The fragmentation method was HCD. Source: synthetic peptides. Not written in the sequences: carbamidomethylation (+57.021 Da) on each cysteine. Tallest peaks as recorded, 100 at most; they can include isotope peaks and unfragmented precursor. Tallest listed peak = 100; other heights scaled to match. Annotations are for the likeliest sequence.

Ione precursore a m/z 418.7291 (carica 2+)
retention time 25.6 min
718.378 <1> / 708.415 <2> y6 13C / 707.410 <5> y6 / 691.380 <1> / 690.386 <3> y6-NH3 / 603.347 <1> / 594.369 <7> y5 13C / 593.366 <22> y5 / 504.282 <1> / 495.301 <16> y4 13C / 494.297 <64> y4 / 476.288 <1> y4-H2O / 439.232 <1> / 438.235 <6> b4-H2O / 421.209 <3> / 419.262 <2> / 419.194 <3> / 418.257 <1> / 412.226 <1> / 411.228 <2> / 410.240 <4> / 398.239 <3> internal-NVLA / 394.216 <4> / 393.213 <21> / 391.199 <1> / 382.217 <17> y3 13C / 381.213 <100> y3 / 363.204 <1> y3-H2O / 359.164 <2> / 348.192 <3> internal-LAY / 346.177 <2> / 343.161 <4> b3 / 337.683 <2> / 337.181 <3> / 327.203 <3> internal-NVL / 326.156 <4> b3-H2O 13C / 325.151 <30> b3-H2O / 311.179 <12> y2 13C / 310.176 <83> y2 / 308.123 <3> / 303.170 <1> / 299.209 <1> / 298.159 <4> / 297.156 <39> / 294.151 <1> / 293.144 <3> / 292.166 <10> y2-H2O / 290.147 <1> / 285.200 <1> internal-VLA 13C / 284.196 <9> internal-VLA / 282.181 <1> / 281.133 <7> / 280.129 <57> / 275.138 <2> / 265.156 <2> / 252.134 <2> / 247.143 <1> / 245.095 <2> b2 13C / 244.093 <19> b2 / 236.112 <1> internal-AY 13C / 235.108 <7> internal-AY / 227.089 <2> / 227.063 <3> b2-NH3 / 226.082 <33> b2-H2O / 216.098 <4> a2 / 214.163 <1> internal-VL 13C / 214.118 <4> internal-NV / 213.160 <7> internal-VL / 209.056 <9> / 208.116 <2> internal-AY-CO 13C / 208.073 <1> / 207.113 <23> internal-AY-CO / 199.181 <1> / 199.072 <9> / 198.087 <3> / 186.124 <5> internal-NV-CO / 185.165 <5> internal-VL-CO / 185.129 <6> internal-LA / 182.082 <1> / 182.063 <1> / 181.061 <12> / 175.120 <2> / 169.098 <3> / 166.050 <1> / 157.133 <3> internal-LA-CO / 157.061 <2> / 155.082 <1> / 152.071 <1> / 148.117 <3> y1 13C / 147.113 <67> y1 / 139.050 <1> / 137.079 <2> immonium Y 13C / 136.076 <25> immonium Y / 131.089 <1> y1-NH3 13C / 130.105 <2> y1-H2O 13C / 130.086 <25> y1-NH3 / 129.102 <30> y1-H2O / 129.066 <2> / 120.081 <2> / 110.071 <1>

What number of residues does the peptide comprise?
The peptide has 7 residues.

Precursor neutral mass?
By the relation M = (m/z − 1.00728) × 2, M is 835.444 Da.

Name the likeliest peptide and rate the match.
ENVLAYK - firm, 99%

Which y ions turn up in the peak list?
y1, y2, y3, y4, y5 and y6.

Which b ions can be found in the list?
b2 and b3.

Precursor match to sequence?
Error -0.4 ppm vs. calculated m/z 418.7293.